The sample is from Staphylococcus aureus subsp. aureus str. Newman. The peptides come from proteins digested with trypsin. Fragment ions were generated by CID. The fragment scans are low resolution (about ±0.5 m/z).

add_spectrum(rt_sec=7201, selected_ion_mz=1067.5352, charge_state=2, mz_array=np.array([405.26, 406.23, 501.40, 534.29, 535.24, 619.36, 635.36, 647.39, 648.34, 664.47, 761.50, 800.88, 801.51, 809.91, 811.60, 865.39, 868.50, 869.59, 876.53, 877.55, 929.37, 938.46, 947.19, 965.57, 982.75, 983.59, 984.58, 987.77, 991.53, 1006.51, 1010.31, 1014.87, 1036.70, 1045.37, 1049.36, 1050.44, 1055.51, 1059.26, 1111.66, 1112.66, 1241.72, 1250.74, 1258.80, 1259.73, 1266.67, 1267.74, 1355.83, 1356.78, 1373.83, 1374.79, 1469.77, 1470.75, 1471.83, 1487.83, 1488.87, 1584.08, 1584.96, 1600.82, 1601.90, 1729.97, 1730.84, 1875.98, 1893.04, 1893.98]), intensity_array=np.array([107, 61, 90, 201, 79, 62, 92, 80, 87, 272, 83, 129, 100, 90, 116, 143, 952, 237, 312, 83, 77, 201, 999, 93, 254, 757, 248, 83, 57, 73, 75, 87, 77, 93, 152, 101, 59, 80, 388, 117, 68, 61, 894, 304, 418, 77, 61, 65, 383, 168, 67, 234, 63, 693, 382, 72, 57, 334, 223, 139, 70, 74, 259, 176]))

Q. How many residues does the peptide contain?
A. 17 residues.

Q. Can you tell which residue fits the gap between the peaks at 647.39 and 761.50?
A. The spacing of 114.11 matches asparagine (N), whose residue mass is 114.04.

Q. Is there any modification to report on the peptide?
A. Yes, modified as follows: carbamidomethylation on the N-terminus.

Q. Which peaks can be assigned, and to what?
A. y4 = 501.40; y5 +Y = 664.47; y6 +F = 811.60; y7 +G = 868.50; y8 +D = 983.59; y9 +K = 1111.66; y10 +F = 1258.80; y11 +D = 1373.83; y12 +N = 1487.83; y13 +I = 1600.82; y13++ = 800.88; y14 +E = 1729.97; y15 +Y = 1893.04; y15++ = 947.19; y16++ +A = 982.75; b3 +[Carbamidomethyl]-LAY = 405.26; b4 +E = 534.29; b5 +I = 647.39; b6 +N = 761.50; b7 +D = 876.53; b10 +FKD = 1266.67; b12 +GF = 1470.75; y8-H2O = 965.57; y10-NH3 = 1241.72; y11-H2O = 1355.83; y11-NH3 = 1356.78; y12-H2O = 1469.77; y15-NH3 = 1875.98; b8-NH3 = 1006.51; a5 = 619.36; y14++ or b14-H2O++ = 865.39; b4 isotope = 535.24; y7 isotope = 869.59; b7 isotope = 877.55; y8 isotope = 984.58; y9 isotope = 1112.66; y10 isotope = 1259.73; b10 isotope = 1267.74; y11 isotope = 1374.79; b12 isotope = 1471.83; y12 isotope = 1488.87; y13 isotope = 1601.90; y15 isotope = 1893.98

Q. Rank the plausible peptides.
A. [Carbamidomethyl]-LAYEINDFKDGFYNIVR
Confidence in the match: good, 85%
Not ruled out: something else, speculative, 15%

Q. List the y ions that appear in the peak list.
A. y4, y5, y6, y7, y8, y9, y10, y11, y12, y13, y14, y15 and y16.